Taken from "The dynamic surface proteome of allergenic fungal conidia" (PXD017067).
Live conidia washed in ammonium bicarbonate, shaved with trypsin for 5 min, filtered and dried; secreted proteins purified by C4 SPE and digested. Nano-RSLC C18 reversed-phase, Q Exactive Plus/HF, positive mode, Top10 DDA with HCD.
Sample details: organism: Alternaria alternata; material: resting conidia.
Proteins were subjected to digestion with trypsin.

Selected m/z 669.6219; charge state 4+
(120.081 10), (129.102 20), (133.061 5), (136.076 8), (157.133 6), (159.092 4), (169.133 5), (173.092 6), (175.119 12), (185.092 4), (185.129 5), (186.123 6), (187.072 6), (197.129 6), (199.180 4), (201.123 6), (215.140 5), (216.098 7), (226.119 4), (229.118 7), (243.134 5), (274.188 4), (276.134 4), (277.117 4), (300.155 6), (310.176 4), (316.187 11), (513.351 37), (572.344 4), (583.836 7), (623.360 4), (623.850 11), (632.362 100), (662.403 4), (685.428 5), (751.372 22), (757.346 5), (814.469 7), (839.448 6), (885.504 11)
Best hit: ATGKTLLEAIDAIDPPSRPTDKPLR
Reliability: 0.90
Competing matches: none
Modified residues: none
Calculated monoisotopic mass: 2674.4654 Da
Share of listed intensity explained: 68%
Bonds covered: 10 of 24
Neutral mass: 2674.458 Da
Residues the ladder does not order: A1-T2, G3-L6, D11-D14, P16-D21, K22-L24
Fragment annotation:
(120.081 10) <?>, (129.102 20) <?>, (133.061 5) <?>, (136.076 8) <?>, (157.133 6) <int(AI-CO)>, (159.092 4) <?>, (169.133 5) <?>, (173.092 6) <b2>, (175.119 12) <y1>, (185.092 4) <int(PS)>, (185.129 5) <int(AI)>, (186.123 6) <int(GK)>, (187.072 6) <int(DA)>, (197.129 6) <int(TL-H2O)>, (199.180 4) <?>, (201.123 6) <int(ID-CO)>, (215.140 5) <int(TL)>, (216.098 7) <?>, (226.119 4) <?>, (229.118 7) <int(ID)>, (243.134 5) <int(LE)>, (274.188 4) <?>, (276.134 4) <?>, (277.117 4) <?>, (300.155 6) <int(AID)>, (310.176 4) <?>, (316.187 11) <?>, (513.351 37) <y4>, (572.344 4) <b6>, (583.836 7) <y10^2>, (623.360 4) <y11-H2O^2>, (623.850 11) <y11-NH3^2>, (632.362 100) <y11^2>, (662.403 4) <?>, (685.428 5) <b7>, (751.372 22) <?>, (757.346 5) <?>, (814.469 7) <b8>, (839.448 6) <y15^2>, (885.504 11) <b9>